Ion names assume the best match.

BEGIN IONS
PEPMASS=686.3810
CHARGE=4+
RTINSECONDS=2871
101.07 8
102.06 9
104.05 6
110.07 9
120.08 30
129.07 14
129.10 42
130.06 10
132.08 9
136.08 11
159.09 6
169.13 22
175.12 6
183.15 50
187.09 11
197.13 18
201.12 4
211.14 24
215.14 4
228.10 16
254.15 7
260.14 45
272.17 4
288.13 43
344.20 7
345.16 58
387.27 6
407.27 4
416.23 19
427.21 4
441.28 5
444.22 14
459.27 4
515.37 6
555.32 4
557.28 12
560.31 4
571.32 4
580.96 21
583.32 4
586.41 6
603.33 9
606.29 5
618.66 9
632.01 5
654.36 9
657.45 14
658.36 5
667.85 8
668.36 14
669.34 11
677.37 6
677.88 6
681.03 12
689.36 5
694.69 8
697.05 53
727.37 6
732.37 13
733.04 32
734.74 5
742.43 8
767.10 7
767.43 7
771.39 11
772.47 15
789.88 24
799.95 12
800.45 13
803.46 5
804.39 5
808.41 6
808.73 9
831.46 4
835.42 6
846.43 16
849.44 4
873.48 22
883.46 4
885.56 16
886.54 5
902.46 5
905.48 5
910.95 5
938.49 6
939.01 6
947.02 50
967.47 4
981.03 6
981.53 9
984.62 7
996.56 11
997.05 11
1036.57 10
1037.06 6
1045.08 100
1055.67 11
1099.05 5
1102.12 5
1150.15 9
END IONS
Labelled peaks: [(102.06, "Imm-E"), (120.08, "Imm-F"), (129.10, "y1-H2O+"), (159.09, "Imm-W"), (169.13, "VP-CO internal"), (183.15, "PL-CO internal"), (197.13, "VP internal"), (211.14, "PL internal"), (254.15, "GVP internal"), (260.14, "a2+"), (288.13, "b2+"), (344.20, "PVF internal"), (345.16, "b3+"), (407.27, "VPLP internal"), (416.23, "a4+"), (444.22, "b4+"), (515.37, "y4+"), (586.41, "y5+"), (606.29, "PVFFD internal"), (654.36, "b6+"), (657.45, "y6+"), (697.05, "y19+++"), (734.74, "y20+++"), (742.43, "y14++"), (767.10, "y21+++"), (772.47, "y7+"), (799.95, "y15++"), (800.45, "y15++ 13C"), (835.42, "b15-H2O++"), (873.48, "y16++"), (885.56, "y8+"), (938.49, "y17-NH3++"), (947.02, "y17++"), (984.62, "y9+"), (996.56, "y18++"), (1036.57, "y19-NH3++"), (1045.08, "y19++"), (1055.67, "y10+"), (1150.15, "y21++")]
Top hit: TWGVPLPVFFDENGKAVLDAALVRK (prob. 99%)
Theoretical neutral mass: 2741.4905 Da
Share of listed intensity explained: 62%
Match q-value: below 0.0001
From protein: Isoleucine--tRNA ligase (ileS, B2UM84)
Protein positions: 464-488
Taxon: Akkermansia muciniphila
Residues the ladder does not order: T1-W2, E12-K15, L22-K25

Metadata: Biological source: Akkermansia muciniphila ATCC BAA-835. Conditions of this sample: strain: MucT (ATCC BAA-835); material: cells; medium: basal medium; treatment: vehicle control; time: 21 h. The protein sample was treated with trypsin for digestion. Fragmentation: HCD; instrument: Orbitrap Exploris 480.